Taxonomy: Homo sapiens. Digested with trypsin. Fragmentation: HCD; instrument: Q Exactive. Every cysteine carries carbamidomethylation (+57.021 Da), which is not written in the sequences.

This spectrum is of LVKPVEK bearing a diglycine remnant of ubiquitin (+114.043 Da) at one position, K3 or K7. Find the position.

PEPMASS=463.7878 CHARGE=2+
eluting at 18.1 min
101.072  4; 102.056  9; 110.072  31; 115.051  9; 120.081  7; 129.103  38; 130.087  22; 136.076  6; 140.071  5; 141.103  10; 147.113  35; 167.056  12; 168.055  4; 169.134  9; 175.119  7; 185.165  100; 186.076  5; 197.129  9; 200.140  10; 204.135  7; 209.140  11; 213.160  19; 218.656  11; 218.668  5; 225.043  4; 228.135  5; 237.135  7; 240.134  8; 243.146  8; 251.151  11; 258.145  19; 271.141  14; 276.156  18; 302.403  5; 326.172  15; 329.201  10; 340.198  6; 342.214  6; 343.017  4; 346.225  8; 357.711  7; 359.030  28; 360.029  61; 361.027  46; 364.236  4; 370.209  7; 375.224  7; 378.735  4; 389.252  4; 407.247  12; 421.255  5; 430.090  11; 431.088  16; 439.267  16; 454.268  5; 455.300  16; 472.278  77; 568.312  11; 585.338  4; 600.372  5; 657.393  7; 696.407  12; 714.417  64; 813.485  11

Fits K3, not K7: y1 at 147.113, y2 at 276.156 and y4 at 472.278. Site assignment: K3 (LVK[+114.0429]PVEK).

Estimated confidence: 99%
Ion assignments: 102.06 = E immonium, 129.10 = y1-H2O, 130.09 = y1-NH3, 147.11 = y1, 169.13 = internal PV-CO, 185.17 = a2, 197.13 = internal PV, 213.16 = b2, 258.15 = y2-H2O, 276.16 = y2, 326.17 = internal PVE, 340.20 = internal K[+114.0429]P, 342.21 = internal VK[+114.0429], 357.71 = y5++, 375.22 = y3, 407.25 = y6++, 439.27 = internal VK[+114.0429]P, 454.27 = y4-H2O, 455.30 = b3, 472.28 = y4, 568.31 = internal K[+114.0429]PVE, 696.41 = y5-H2O, 714.42 = y5, 813.49 = y6